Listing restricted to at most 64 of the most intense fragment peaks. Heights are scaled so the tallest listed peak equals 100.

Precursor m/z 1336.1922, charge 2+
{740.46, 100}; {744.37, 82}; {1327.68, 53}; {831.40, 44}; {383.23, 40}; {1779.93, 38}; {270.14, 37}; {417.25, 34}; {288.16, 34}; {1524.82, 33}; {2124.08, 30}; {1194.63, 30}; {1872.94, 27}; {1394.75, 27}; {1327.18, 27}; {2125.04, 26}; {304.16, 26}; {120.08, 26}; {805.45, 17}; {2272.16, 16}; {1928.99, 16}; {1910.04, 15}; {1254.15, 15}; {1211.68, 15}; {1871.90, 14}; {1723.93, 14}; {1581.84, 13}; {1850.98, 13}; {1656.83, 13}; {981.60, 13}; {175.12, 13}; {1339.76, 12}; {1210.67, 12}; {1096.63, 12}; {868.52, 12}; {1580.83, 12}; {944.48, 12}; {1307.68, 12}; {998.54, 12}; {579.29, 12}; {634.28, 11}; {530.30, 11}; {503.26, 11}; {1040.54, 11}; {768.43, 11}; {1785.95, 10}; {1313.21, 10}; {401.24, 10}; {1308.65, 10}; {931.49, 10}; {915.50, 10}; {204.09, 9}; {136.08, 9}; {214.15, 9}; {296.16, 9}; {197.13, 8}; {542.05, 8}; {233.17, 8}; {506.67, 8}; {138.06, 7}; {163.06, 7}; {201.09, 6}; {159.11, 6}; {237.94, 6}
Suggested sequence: SVTLFGESAGAASVSLHLLSPGSHSLF
Confidence: highly likely, 90%
Modified residues: none; Molecular formula: C120H187N31O38; Calculated mass: 2670.3653 Da; Bonds covered: 12 of 26; Taxon: Homo sapiens; Order taken from the database: S1-T3, G6-S8, G10-A12, S13-V14, S15-L16, H17-L18, P21-S23, H24-F27
Ions assigned:
{740.46, 100} ?; {744.37, 82} y7; {1327.68, 53} precursor-NH3++; {831.40, 44} y8; {383.23, 40} b4-H2O; {1779.93, 38} y18; {270.14, 37} b3-H2O; {417.25, 34} ?; {288.16, 34} b3; {1524.82, 33} ?; {2124.08, 30} y22; {1194.63, 30} y11; {1872.94, 27} ?; {1394.75, 27} y13; {1327.18, 27} precursor-H2O++; {2125.04, 26} ?; {304.16, 26} ?; {120.08, 26} immonium F; {805.45, 17} ?; {2272.16, 16} ?; {1928.99, 16} ?; {1910.04, 15} ?; {1254.15, 15} ?; {1211.68, 15} ?; {1871.90, 14} ?; {1723.93, 14} ?; {1581.84, 13} y15 isotope; {1850.98, 13} y19; {1656.83, 13} ?; {981.60, 13} ?; {175.12, 13} ?; {1339.76, 12} ?; {1210.67, 12} ?; {1096.63, 12} ?; {868.52, 12} ?; {1580.83, 12} y15; {944.48, 12} y9; {1307.68, 12} ?; {998.54, 12} ?; {579.29, 12} int. PGSHSL; {634.28, 11} ?; {530.30, 11} b5-H2O; {503.26, 11} y4; {1040.54, 11} ?; {768.43, 11} ?; {1785.95, 10} ?; {1313.21, 10} ?; {401.24, 10} b4; {1308.65, 10} ?; {931.49, 10} ?; {915.50, 10} ?; {204.09, 9} ?; {136.08, 9} ?; {214.15, 9} ?; {296.16, 9} ?; {197.13, 8} ?; {542.05, 8} ?; {233.17, 8} ?; {506.67, 8} ?; {138.06, 7} ?; {163.06, 7} ?; {201.09, 6} ?; {159.11, 6} a2; {237.94, 6} ?

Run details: In terms of species, the sample is from Homo sapiens. Peptide fragmentation: HCD.